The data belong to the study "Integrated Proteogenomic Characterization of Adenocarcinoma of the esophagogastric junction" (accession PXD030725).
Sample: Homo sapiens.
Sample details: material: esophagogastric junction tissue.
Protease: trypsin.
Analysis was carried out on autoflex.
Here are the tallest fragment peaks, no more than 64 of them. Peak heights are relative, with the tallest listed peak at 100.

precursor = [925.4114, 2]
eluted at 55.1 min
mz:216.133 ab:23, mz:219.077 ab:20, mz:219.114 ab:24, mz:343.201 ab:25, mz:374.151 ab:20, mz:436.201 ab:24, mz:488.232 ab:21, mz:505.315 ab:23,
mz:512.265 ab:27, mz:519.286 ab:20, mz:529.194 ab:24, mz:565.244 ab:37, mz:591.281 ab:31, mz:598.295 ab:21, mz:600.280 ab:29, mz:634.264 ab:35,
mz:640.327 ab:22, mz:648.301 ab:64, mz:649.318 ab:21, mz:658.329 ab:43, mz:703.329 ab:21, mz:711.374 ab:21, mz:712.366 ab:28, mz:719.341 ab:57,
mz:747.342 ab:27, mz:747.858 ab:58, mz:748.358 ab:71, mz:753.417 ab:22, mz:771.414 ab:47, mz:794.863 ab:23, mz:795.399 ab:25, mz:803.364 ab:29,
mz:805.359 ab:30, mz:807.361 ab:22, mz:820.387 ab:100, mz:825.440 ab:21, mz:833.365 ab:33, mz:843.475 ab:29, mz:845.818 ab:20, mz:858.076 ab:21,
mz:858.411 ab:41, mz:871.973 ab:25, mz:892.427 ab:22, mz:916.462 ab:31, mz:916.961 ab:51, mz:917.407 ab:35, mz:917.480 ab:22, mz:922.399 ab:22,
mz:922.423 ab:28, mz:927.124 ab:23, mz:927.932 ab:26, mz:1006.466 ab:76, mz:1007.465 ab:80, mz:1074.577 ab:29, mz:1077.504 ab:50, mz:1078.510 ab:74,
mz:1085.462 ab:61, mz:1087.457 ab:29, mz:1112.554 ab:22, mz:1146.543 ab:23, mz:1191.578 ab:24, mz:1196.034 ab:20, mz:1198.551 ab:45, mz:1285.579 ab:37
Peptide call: MSQAFSLYEDEISDSK
Assignment confidence: strong
Molecular formula: C79H120N18O31S
Calculated monoisotopic mass: 1848.8088 Da
Matched intensity: 15%
Protein match: Vacuolar protein sorting-associated protein 35 (VPS35, Q96QK1)
Residues: 607-622
Species: Homo sapiens
Cleavage: one end was not made by the enzyme
Peaks accounted for:
216.133 y2-H2O
219.077 b2
436.201 y4
565.244 b5
634.264 b6-H2O
747.342 b7-H2O
922.399 y8
1085.462 y9
1198.551 y10
1285.579 y11